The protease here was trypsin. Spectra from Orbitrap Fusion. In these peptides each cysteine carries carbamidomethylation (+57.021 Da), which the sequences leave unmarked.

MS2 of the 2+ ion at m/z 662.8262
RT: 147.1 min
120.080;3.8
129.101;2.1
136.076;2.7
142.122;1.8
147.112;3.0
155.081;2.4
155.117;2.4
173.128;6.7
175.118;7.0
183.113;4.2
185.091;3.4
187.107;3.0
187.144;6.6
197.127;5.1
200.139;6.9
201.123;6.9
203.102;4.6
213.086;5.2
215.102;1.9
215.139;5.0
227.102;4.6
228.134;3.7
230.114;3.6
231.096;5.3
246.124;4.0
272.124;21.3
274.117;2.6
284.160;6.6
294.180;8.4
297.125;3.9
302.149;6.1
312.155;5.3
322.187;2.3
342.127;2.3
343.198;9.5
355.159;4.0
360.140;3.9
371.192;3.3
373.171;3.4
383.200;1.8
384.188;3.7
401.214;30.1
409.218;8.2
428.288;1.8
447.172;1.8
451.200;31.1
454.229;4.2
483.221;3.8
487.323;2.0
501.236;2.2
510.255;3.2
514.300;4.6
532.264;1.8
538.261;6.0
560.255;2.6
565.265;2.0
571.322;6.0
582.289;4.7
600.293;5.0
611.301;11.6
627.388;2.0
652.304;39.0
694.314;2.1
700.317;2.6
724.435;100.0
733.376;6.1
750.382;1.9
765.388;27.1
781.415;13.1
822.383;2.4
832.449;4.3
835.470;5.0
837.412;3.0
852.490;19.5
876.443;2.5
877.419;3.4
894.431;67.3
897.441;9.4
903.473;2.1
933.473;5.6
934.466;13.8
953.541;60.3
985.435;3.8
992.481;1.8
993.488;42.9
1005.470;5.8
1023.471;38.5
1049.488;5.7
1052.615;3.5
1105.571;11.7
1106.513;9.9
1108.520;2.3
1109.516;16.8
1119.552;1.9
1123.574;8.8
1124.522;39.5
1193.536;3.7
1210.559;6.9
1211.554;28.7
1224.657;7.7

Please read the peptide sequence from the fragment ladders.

The precursor, m/z 662.8262 with charge state 2+, has neutral mass 1323.638 Da.

For the y series, read from the C-terminus and start from water plus a proton (19.018):
y1 175.118: +156.100 = R
y2 322.187: +147.069 = F
y3 409.218: +87.031 = S
y4 538.261: +129.043 = E
y5 652.304: +114.043 = N
y6 765.388: +113.084 = L/I
y7 894.431: +129.043 = E
y8 1023.471: +129.040 = E
y9 1124.522: +101.051 = T
y10 1211.554: +87.032 = S
Gap from the last y ion to MH+: 113.09 = L/I

Start at 1.007 (a proton) and follow the b series from the N-terminus:
b2 201.123: +200.116 = maybe L/I + S, or T + V; order not shown
b ion 560.255: +359.132 = a stretch of undetermined residues

It matches LSTEEINESFR, which is 1323.631 Da by calculation. The masses do not tell L from I, so that choice is not read from the ladders.

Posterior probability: 99%
Marked peaks:
mz,ion
120.080,Imm-F
173.128,a2
175.118,y1
183.113,b2-18
201.123,b2
284.160,b3-18
322.187,y2
342.127,TEE-18 internal
360.140,TEE internal
383.200,y6^2
409.218,y3
447.172,STEE internal
532.264,a5
538.261,y4
560.255,b5
652.304,y5
765.388,y6
894.431,y7
1005.470,y8-18
1023.471,y8
1106.513,y9-18
1124.522,y9
1193.536,y10-18
1211.554,y10